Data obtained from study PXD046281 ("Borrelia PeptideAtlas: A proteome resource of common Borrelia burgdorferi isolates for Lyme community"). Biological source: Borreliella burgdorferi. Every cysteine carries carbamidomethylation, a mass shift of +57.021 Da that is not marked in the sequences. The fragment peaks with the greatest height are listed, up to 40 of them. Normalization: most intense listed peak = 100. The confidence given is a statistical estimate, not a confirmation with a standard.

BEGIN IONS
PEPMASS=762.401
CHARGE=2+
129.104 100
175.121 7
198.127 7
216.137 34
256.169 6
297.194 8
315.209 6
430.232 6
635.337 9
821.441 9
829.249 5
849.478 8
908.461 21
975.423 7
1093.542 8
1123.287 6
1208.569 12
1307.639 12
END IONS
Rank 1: none found